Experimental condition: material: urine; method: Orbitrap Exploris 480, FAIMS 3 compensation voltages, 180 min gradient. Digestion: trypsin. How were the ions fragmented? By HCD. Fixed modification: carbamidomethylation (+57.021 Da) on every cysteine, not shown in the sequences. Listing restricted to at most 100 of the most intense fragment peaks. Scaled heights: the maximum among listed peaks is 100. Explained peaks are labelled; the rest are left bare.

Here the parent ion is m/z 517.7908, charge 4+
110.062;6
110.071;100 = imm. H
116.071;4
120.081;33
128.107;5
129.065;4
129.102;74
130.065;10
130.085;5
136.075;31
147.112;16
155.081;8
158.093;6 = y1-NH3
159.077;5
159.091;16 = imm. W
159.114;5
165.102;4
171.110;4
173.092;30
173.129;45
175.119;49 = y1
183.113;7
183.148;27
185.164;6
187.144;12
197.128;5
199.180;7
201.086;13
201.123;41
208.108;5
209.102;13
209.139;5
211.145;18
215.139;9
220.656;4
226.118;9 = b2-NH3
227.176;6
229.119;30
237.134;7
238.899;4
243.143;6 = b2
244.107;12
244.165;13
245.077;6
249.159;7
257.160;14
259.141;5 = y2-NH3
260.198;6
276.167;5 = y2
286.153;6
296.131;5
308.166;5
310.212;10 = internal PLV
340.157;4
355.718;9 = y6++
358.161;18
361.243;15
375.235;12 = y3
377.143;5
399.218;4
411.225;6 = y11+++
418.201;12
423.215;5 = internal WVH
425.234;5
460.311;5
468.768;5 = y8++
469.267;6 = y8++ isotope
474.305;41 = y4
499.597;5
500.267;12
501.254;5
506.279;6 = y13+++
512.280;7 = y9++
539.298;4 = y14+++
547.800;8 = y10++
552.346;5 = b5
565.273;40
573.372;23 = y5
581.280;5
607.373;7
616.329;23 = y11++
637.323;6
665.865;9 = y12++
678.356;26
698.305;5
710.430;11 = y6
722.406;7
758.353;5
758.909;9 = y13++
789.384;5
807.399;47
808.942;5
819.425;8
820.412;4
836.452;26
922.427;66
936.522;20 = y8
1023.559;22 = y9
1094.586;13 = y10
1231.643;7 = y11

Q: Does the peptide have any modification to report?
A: None.

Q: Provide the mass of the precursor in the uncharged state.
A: From (m/z − 1.00728) × 4 we get 2067.134 Da.

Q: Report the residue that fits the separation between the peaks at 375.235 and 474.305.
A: Gap 99.070: valine (V), residue mass 99.068.

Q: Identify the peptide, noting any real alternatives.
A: KNPLVWVHASPEHVVVTR
Certainty: 99%
Alternatives: none close